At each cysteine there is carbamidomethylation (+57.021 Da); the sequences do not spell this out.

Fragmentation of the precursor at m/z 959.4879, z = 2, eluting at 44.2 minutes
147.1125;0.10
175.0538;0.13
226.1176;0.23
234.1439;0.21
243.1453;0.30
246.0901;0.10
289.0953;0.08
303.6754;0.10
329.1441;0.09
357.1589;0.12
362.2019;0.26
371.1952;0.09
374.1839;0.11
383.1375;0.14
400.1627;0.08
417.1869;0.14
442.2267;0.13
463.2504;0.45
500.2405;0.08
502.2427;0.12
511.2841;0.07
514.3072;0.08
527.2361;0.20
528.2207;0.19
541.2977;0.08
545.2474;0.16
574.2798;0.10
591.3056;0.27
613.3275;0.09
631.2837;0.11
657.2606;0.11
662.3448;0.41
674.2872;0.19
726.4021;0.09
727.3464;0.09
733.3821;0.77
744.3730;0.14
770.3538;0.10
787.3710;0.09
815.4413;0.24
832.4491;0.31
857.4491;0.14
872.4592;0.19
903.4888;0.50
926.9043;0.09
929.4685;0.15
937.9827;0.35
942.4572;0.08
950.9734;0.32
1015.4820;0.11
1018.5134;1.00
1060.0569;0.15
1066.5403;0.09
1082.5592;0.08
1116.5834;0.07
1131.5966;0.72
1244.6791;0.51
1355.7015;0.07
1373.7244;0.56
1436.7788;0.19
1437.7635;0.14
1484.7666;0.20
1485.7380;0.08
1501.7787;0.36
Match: [Carbamyl]-MNKQELIDAVAAQTGASK [leaning, 80%] / MNK[Carbamyl]QELIDAVAAQTGASK [doubtful, 10%]
The site of the modification is ambiguous.
Source protein: Bacterial DNA-binding family protein (hupB, A0A081V8L5) | Observed mass: 1916.961 Da
Fragment assignments for the first candidate:
147.1125;0.10 = y1
175.0538;0.13 = b1
226.1176;0.23 = unknown
234.1439;0.21 = y2
243.1453;0.30 = internal NK
246.0901;0.10 = unknown
289.0953;0.08 = b2
303.6754;0.10 = unknown
329.1441;0.09 = unknown
357.1589;0.12 = unknown
362.2019;0.26 = y4
371.1952;0.09 = unknown
374.1839;0.11 = unknown
383.1375;0.14 = unknown
400.1627;0.08 = b3-NH3
417.1869;0.14 = b3
442.2267;0.13 = unknown
463.2504;0.45 = y5
500.2405;0.08 = internal NKQE
502.2427;0.12 = unknown
511.2841;0.07 = unknown
514.3072;0.08 = unknown
527.2361;0.20 = b4-H2O
528.2207;0.19 = b4-NH3
541.2977;0.08 = unknown
545.2474;0.16 = b4
574.2798;0.10 = y6-NH3
591.3056;0.27 = y6
613.3275;0.09 = unknown
631.2837;0.11 = unknown
657.2606;0.11 = b5-NH3
662.3448;0.41 = y7
674.2872;0.19 = b5
726.4021;0.09 = unknown
727.3464;0.09 = unknown
733.3821;0.77 = y8
744.3730;0.14 = unknown
770.3538;0.10 = b6-NH3
787.3710;0.09 = b6
815.4413;0.24 = y16(2+)
832.4491;0.31 = y9
857.4491;0.14 = unknown
872.4592;0.19 = y17(2+)
903.4888;0.50 = y10
926.9043;0.09 = unknown
929.4685;0.15 = unknown
937.9827;0.35 = unknown
942.4572;0.08 = unknown
950.9734;0.32 = prec-NH3(2+)
1015.4820;0.11 = b8
1018.5134;1.00 = y11
1060.0569;0.15 = unknown
1066.5403;0.09 = unknown
1082.5592;0.08 = unknown
1116.5834;0.07 = unknown
1131.5966;0.72 = y12
1244.6791;0.51 = y13
1355.7015;0.07 = y14-H2O
1373.7244;0.56 = y14
1436.7788;0.19 = unknown
1437.7635;0.14 = unknown
1484.7666;0.20 = y15-NH3
1485.7380;0.08 = unknown
1501.7787;0.36 = y15

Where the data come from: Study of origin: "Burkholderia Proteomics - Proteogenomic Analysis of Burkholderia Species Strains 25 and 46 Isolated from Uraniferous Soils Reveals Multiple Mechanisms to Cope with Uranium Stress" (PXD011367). The sample under study is from Burkholderia sp. H5.7(2011). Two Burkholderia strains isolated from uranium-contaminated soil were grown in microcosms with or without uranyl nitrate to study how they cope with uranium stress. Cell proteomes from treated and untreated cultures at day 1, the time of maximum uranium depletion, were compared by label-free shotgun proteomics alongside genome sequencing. Sample details: strain: SRS-46; genome: SAMN08567954; material: cells; treatment: uranyl nitrate; dose: 1000 µM uranium; time: 1 day; medium: 4 M medium with 0.04% yeast extract. Enzyme used for proteolysis: trypsin. Mass spectrometer used: Q Exactive.